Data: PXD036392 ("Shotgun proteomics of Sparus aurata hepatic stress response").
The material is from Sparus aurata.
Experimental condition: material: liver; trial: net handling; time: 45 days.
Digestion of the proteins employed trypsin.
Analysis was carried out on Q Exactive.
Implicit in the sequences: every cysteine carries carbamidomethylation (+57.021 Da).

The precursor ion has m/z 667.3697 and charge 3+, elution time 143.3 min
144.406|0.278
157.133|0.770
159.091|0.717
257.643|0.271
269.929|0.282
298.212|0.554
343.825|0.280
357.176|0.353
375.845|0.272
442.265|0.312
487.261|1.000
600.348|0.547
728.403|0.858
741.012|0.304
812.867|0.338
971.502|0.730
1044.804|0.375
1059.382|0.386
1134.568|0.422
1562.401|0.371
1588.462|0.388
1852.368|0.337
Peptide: AIIVIQDIYGWQLPNTR (90%)
PTMs: none
Formula: C93H146N24O25
Calculated mass: 1999.0891 Da
Bonds covered: 6 of 16
Residues the ladder does not order: A1-I3, V4-I8, G10-W11, P14-R17
Assigned peaks:
- 157.13: a2
- 159.09: immonium W
- 298.21: b3
- 357.18: IQD internal
- 487.26: y4
- 600.35: y5
- 728.40: y6
- 971.50: y8
- 1134.57: y9